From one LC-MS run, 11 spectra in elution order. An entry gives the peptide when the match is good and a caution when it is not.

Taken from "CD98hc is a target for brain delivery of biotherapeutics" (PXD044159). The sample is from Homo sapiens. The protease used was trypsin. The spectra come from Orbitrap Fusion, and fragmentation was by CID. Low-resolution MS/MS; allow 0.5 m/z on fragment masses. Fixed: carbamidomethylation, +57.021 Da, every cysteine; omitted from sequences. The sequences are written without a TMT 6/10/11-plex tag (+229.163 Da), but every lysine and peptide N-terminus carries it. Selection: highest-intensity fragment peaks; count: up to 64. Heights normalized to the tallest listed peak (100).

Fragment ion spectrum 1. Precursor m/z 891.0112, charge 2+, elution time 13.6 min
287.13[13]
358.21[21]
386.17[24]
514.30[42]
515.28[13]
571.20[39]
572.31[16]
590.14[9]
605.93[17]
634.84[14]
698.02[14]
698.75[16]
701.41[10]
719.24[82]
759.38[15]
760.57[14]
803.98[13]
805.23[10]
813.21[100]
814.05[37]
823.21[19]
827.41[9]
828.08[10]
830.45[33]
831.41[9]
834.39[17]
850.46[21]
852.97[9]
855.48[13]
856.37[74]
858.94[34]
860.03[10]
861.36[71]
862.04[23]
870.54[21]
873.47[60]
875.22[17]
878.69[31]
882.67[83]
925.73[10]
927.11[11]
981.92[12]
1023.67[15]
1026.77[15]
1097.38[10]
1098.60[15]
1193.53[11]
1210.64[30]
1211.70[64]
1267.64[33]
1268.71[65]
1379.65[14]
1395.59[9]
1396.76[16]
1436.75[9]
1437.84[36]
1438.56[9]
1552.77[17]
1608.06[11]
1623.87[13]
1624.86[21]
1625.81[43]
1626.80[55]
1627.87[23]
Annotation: b1 = 287.13 | a2 = 358.21 | b2 = 386.17 | b3 = 514.30 | b3 13C = 515.28 | b4 = 571.20 | b4 13C = 572.31 | y10^2 = 605.93 | y11^2 = 634.84 | y5 = 759.38 | b13^2 = 803.98 | y6 = 830.45 | y6 13C = 831.41 | y10 = 1210.64 | y11 = 1267.64 | y12 = 1395.59 | b11 = 1436.75
Top candidate: GVQGP[Oxidation]P[Oxidation]GPAGKP[Oxidation]GR
Probability: 0.55
Alternative assignments: GVQGPP[Oxidation]GP[Oxidation]AGKP[Oxidation]GR (0.15); something unlisted (0.30)

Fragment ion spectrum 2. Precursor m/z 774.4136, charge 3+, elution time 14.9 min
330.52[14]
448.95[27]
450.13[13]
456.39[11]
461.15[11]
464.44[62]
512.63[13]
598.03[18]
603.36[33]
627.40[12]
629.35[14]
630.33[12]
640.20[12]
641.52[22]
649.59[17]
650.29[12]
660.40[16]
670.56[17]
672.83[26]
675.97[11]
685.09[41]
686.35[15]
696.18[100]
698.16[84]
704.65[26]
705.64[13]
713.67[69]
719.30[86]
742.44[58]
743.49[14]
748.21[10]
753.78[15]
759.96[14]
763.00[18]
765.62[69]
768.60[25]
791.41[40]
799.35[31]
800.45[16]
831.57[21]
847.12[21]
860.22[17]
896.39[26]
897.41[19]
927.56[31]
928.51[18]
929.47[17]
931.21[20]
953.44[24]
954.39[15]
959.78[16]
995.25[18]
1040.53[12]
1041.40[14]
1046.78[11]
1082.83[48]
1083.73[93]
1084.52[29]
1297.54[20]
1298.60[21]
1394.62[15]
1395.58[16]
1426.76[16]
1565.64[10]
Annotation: y10^2 = 448.95 | y5 = 461.15 | b5^2 = 464.44 | b8^2 = 598.03 | b2-17 = 627.40 | y7 = 629.35 | b9^2 = 641.52 | y15^2 = 649.59 | b10-18^2 = 675.97 | b10^2 = 685.09 | y8 = 686.35 | y16^2 = 698.16 | b11^2 = 713.67 | prec-18^3 = 768.60 | y9 = 799.35 | y9 13C = 800.45 | b14^2 = 847.12 | y10 = 896.39 | y10 13C = 897.41 | b5 = 927.56 | b5 13C = 928.51 | b16^2 = 931.21 | y11 = 953.44 | y11 13C = 954.39 | b17^2 = 959.78 | b18^2 = 995.25 | y12 = 1040.53 | y15 = 1297.54 | y16 = 1394.62
Top candidate: KGP[Oxidation]P[Oxidation]GPP[Oxidation]GSSGPP[Oxidation]GPAGATGR
Probability: 0.60
Alternative assignments: something unlisted (0.40)

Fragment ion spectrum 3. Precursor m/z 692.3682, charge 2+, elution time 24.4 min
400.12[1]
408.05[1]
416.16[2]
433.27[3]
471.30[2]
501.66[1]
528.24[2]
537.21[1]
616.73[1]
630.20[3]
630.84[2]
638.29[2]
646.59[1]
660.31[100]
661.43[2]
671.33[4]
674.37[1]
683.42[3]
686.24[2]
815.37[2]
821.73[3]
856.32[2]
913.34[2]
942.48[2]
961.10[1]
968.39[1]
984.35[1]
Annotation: b3 = 471.30 | b4 = 528.24 | prec-18^2 = 683.42
Top candidate: GLAGPP[Oxidation]GM[Oxidation]P[Oxidation]GPR
Probability: 0.20
Alternative assignments: GLAGP[Oxidation]P[Oxidation]GMP[Oxidation]GPR (0.15); something unlisted (0.65)

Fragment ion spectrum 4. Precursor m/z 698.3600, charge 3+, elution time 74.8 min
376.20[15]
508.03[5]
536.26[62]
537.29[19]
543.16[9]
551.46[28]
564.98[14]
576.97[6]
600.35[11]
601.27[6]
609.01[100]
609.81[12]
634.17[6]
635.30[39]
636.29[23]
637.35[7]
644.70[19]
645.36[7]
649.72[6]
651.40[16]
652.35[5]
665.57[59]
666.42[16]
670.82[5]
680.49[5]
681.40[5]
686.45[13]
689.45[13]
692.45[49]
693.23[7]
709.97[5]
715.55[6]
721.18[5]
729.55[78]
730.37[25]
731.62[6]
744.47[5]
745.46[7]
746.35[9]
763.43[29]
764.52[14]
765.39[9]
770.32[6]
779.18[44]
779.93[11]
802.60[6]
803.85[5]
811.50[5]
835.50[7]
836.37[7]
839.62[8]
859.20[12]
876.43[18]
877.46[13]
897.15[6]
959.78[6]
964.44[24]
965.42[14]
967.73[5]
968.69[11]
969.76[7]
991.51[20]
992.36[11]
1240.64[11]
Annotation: y1 = 376.20 | y2 = 536.26 | y2 13C = 537.29 | b7^2 = 551.46 | y7^2 = 564.98 | b8^2 = 609.01 | y3 = 635.30 | b9^2 = 665.57 | y9^2 = 686.45 | b10^2 = 729.55 | y4-18 = 745.46 | y4-17 = 746.35 | y4 = 763.43 | y4 13C = 764.52 | b11^2 = 779.18 | b5 = 835.50 | b12^2 = 859.20 | y5 = 876.43 | y5 13C = 877.46 | b6 = 964.44 | b6 13C = 965.42 | y6 = 991.51 | y6 13C = 992.36
Top candidate: MFVNNEHDLQVCK isolated at M+1
Probability: 0.65
Alternative assignments: MFVNN[Deamidated]EHDLQVCK (0.15); MFVN[Deamidated]NEHDLQVCK (0.10)

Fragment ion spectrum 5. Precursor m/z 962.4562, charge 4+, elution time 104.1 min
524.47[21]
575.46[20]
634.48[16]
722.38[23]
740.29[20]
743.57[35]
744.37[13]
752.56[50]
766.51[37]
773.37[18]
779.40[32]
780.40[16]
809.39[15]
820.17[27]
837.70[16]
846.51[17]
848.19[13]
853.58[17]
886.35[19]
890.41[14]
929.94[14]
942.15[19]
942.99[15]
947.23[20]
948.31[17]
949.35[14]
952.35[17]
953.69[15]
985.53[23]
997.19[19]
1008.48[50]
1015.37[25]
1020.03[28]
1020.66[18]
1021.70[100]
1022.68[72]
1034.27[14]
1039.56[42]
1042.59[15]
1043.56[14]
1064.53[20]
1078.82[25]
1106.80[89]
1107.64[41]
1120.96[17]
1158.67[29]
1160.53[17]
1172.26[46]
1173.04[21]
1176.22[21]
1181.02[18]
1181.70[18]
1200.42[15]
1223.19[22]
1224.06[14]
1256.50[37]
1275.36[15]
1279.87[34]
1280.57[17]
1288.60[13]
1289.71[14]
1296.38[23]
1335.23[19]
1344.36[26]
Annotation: y7^2 = 575.46 | b12^2 = 752.56 | y4 = 766.51 | b6 = 773.37 | b14^2 = 846.51 | y14^2 = 1021.70 | y16^2 = 1106.80 | b9 = 1160.53 | y17^2 = 1172.26 | y19^2 = 1279.87 | b10 = 1288.60
Top candidate: GGGVCINCLQNTMGINCETCIDGYYRPHK isolated at M+1
Probability: 0.60
Alternative assignments: GGGVCINCLQNTMGIN[Deamidated]CETCIDGYYRPHK (0.15); something unlisted (0.25)

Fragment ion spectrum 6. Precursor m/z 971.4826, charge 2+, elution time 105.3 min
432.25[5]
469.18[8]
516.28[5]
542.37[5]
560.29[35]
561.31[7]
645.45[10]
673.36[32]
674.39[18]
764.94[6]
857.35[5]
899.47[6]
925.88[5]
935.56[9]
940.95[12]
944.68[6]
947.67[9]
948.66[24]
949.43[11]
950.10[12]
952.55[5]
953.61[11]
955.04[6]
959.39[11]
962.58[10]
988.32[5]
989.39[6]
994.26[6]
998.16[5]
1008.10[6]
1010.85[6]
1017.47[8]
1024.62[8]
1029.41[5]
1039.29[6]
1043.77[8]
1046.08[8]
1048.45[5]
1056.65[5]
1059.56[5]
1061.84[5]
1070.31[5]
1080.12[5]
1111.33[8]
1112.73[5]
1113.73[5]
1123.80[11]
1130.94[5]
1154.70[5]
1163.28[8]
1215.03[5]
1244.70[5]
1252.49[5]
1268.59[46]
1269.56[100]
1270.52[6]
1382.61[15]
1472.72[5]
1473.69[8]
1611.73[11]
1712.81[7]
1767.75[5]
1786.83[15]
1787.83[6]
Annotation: b2 = 432.25 | y3 = 469.18 | b3-18 = 542.37 | b3 = 560.29 | b3 13C = 561.31 | a4 = 645.45 | b4 = 673.36 | b4 13C = 674.39 | y6 = 857.35 | b6 = 899.47 | prec-18^2 = 962.58 | y9-17 = 1252.49 | y9 = 1269.56 | y9 13C = 1270.52 | y10 = 1382.61 | b10 = 1473.69 | y12 = 1611.73 | b12 = 1767.75
Top candidate: TTQIPQ[Deamidated]WCVEYMR
Probability: 0.80
Alternative assignments: TTQIPQWCVEYMR isolated at M+1 (0.10); something unlisted (0.10)

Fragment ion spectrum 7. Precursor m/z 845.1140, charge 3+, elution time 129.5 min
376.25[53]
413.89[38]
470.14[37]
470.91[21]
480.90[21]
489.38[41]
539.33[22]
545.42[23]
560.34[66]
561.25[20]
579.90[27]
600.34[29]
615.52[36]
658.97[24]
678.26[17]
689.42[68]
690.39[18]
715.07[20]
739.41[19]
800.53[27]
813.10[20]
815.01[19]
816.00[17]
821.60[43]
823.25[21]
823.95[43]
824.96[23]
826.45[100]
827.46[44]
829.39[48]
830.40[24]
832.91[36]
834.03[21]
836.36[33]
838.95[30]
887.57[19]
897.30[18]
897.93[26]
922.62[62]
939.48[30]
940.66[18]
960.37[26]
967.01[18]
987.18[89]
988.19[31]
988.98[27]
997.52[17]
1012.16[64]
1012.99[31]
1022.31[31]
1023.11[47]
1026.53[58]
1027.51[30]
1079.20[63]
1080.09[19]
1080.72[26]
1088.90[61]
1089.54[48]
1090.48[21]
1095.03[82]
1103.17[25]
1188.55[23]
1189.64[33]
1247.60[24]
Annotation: y1 = 376.25 | y5^2 = 413.89 | b7^2 = 480.90 | y2 = 489.38 | b8^2 = 545.42 | y3 = 560.34 | y3 13C = 561.25 | b9-18^2 = 579.90 | b4 = 600.34 | y4 = 689.42 | y4 13C = 690.39 | y5 = 826.45 | y5 13C = 827.46 | b6 = 829.39 | b6 13C = 830.40 | prec-18^3 = 838.95 | b15^2 = 922.62 | y6 = 939.48 | y6 13C = 940.66 | b7 = 960.37 | y15^2 = 967.01 | b16^2 = 987.18 | b17^2 = 1022.31 | y7 = 1026.53 | y7 13C = 1027.51 | b18^2 = 1079.20 | b8 = 1089.54 | b8 13C = 1090.48 | b10 = 1247.60
Top candidate: VSALTQMESACVSIHEALK isolated at M+1
Probability: 0.80
Alternative assignments: something unlisted (0.20)

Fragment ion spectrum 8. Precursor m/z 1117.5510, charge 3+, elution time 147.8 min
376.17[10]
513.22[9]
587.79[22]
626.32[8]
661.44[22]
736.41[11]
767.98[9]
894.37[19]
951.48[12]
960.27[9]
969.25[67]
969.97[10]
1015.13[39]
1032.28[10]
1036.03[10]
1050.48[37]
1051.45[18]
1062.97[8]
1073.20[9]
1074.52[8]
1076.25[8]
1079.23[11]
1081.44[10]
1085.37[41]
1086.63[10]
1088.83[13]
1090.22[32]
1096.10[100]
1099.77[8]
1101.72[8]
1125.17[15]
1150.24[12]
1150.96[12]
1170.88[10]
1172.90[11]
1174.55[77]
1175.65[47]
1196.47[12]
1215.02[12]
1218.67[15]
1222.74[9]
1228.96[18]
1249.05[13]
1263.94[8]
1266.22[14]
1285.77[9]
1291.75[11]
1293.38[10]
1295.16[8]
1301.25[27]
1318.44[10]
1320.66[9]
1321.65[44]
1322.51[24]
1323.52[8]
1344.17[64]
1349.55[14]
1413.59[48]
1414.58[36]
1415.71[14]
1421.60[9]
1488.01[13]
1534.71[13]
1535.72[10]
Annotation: y1 = 376.17 | y2 = 513.22 | y7^2 = 587.79 | y3 = 626.32 | y8^2 = 661.44 | y4-18 = 736.41 | b6 = 894.37 | b7 = 951.48 | y14^2 = 969.25 | b17^2 = 1015.13 | b8 = 1050.48 | b8 13C = 1051.45 | y17^2 = 1150.96 | y7 = 1174.55 | y7 13C = 1175.65 | y19^2 = 1228.96 | y20^2 = 1293.38 | y8 = 1321.65 | y8 13C = 1322.51 | b11 = 1413.59 | b11 13C = 1414.58 | y10 = 1534.71 | y10 13C = 1535.72
Top candidate: DFSSVEGVSM[Oxidation]EPGTFNVFPCYQLHK isolated at M+1
Probability: 0.85
Alternative assignments: something unlisted (0.15)
Bonds covered: 11 of 24 | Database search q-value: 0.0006

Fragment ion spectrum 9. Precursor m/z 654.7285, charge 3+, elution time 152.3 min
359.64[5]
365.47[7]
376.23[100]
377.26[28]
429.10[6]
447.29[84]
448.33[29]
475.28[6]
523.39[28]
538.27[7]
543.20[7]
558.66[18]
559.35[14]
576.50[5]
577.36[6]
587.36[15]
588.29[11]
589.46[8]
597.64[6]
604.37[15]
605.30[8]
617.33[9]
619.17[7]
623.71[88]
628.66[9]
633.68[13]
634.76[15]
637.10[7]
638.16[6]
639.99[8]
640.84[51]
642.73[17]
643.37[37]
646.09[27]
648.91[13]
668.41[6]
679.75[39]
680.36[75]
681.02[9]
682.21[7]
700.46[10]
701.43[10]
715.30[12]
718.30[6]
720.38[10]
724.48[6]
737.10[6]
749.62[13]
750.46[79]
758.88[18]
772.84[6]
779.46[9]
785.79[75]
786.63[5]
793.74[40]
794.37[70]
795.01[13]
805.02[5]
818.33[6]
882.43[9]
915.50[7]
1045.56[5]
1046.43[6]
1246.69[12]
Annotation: y1 = 376.23 | y1 13C = 377.26 | y2 = 447.29 | y2 13C = 448.33 | b7^2 = 523.39 | b3 = 543.20 | b8^2 = 558.66 | y3-17 = 587.36 | y8^2 = 597.64 | y3 = 604.37 | b9^2 = 623.71 | prec-18^3 = 648.91 | b10^2 = 680.36 | y4-17 = 700.46 | b11-18^2 = 749.62 | b11^2 = 758.88 | b12^2 = 794.37 | b6 = 882.43 | b7 = 1045.56
Top candidate: VLTPELYAELR[Deamidated]AK
Probability: 0.90
Bonds covered: 9 of 12 | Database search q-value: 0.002

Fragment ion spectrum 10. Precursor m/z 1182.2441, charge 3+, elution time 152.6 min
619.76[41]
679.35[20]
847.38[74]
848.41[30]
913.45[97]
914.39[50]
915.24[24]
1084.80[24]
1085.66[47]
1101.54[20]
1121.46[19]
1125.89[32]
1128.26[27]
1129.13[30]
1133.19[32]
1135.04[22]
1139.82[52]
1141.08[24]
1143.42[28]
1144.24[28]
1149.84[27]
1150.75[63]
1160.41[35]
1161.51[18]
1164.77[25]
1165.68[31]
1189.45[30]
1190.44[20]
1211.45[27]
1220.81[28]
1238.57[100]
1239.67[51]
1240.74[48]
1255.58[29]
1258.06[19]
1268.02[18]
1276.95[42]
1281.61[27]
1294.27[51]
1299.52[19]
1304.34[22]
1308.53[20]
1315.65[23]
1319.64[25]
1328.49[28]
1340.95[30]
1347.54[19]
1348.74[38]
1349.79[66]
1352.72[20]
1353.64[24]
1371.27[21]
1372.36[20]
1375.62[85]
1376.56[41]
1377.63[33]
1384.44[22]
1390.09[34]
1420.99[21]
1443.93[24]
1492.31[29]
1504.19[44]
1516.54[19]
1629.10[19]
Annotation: y9^2 = 619.76 | y4 = 679.35 | b7 = 847.38 | b7 13C = 848.41 | y6 = 913.45 | y6 13C = 914.39 | b10 = 1189.45 | b10 13C = 1190.44 | y9 = 1238.57 | y9 13C = 1239.67 | a11 = 1347.54 | y10 = 1352.72 | b11 = 1375.62 | b11 13C = 1376.56
Top candidate: STSGPGMPMNWPQFEEWNPDLPHTTTK isolated at M+1
Probability: 0.45
Alternative assignments: STSGPGMPMNWPQFEEWN[Deamidated]PDLPHTTTK (0.30); STSGPGMPMNWPQ[Deamidated]FEEWNPDLPHTTTK (0.10); something unlisted (0.15)

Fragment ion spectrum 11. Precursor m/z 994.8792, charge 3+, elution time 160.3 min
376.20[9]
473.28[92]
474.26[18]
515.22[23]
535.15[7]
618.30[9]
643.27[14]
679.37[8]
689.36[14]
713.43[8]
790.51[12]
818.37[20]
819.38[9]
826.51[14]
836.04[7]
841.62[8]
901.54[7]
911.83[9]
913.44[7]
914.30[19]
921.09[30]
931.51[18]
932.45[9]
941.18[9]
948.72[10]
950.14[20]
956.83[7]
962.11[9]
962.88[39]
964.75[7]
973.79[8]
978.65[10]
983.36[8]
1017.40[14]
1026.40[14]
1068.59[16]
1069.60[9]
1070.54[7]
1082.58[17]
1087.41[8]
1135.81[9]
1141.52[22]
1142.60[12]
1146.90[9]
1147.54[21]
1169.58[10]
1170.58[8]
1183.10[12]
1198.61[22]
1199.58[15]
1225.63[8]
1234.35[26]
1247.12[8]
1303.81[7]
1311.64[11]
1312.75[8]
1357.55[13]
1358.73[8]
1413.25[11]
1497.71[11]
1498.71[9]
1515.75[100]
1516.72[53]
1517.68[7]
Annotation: y1 = 376.20 | y2-17 = 473.28 | y2-17 13C = 474.26 | b3 = 515.22 | y3 = 618.30 | y10^2 = 679.37 | y4 = 689.36 | b5 or b12^2 = 713.43 | y5 = 818.37 | y5 13C = 819.38 | b6 = 826.51 | y13^2 = 836.04 | b15^2 = 841.62 | y15^2 = 921.09 | y6 = 931.51 | y6 13C = 932.45 | y16^2 = 978.65 | y7 = 1068.59 | y7 13C = 1069.60 | b19^2 = 1082.58 | b9 = 1141.52 | b9 13C = 1142.60 | b20^2 = 1147.54 | y8 = 1169.58 | b21^2 = 1183.10 | b10 = 1198.61 | b10 13C = 1199.58 | y21^2 = 1234.35 | b22^2 = 1247.12 | b23^2 = 1303.81 | y10 = 1357.55 | y10 13C = 1358.73
Top candidate: IGDVVLSIDGINAQGMTHLEAQNK isolated at M+1
Probability: 0.85
Alternative assignments: something unlisted (0.15)
Bonds covered: 16 of 23